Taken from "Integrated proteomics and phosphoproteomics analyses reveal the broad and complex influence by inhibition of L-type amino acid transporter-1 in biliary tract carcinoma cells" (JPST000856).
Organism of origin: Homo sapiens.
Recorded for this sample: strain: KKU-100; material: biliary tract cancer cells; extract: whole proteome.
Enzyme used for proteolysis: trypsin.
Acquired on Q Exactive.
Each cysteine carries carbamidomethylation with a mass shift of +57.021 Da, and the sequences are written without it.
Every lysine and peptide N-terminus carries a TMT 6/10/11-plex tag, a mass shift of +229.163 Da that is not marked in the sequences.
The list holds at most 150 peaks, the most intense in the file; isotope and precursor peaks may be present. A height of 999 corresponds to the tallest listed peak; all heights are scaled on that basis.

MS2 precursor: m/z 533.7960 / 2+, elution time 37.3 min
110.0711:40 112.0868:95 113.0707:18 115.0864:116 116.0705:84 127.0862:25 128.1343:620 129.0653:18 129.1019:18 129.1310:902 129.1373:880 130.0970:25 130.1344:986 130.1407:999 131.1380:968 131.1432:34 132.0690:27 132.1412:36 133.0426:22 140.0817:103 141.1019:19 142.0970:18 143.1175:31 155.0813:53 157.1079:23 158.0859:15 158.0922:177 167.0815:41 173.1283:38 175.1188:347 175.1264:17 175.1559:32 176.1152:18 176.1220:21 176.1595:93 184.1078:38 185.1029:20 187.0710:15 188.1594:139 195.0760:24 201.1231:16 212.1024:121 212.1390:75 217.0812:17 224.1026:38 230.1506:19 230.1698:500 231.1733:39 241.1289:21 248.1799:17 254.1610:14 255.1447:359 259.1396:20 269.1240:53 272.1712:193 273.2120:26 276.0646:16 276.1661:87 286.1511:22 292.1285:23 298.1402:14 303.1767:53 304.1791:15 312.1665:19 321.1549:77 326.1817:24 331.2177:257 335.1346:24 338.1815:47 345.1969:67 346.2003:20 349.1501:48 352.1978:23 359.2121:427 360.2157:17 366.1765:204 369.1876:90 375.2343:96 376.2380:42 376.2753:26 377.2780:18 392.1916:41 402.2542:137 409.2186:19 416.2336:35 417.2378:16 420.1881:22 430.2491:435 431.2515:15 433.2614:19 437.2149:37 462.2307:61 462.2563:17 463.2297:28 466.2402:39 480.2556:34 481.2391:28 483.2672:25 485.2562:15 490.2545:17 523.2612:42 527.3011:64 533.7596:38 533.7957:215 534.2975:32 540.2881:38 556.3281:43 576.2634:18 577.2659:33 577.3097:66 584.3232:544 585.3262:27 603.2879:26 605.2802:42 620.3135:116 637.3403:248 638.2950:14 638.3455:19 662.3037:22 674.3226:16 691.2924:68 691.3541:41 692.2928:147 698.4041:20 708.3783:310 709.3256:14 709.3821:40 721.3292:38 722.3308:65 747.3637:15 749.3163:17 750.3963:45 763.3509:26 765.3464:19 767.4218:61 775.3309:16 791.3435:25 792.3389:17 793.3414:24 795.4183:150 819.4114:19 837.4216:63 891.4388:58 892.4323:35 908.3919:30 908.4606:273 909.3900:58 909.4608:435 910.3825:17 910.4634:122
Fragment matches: 175.12: y1 +R, 272.17: y2 +P, 483.27: y4 +PN, 540.29: y5 +G, 637.34: y6 +P, 708.38: y7 +A, 359.21: b1 +E, 430.25: b2 +A, 527.30: b3 +P, 584.32: b4 +G, 795.42: b6 +PN, 157.11: y1-H2O, 158.09: y1-NH3, 254.16: y2-H2O, 255.14: y2-NH3, 369.19: y3-NH3, 466.24: y4-NH3, 523.26: y5-NH3, 620.31: y6-NH3, 691.35: y7-NH3, 331.22: a1, 402.25: a2, 556.33: a4, 767.42: a6, 533.80: parent^2+, 127.09: internal-PG-CO, 155.08: internal-PG, 184.11: internal-PN-CO, 212.10: internal-PN, 269.12: internal-GPN, 366.18: internal-PGPN, 463.23: internal-PGPNP, 112.09: Imm-R-NH3, 230.17: intact tag, 128.13: reporter ion, 129.13: reporter ion, 129.14: reporter ion, 130.13: reporter ion, 130.14: reporter ion, 131.14: reporter ion, 131.14: reporter ion, 132.14: reporter ion 13C, 231.17: intact tag 13C, 360.22: b1 13C, 431.25: b2 13C, 534.30: parent^2+ 13C, 585.33: b4 13C, 638.35: y6 13C, 709.38: y7 13C
Proposed sequence: EAPGPNPR
Assignment confidence: high, 99%
Other possibilities: nothing close
PTMs: only the fixed ones
Chemical formula: C43[13C]4H76N13[15N]O14
Observed mass: 1065.577 Da
Further peaks fit a co-eluting peptide: DACDTVR/2 at m/z 533.26, with 375.23: y3, 416.23: b2, 576.26: b3, 691.29: b4, 721.33: y6, 792.34: b5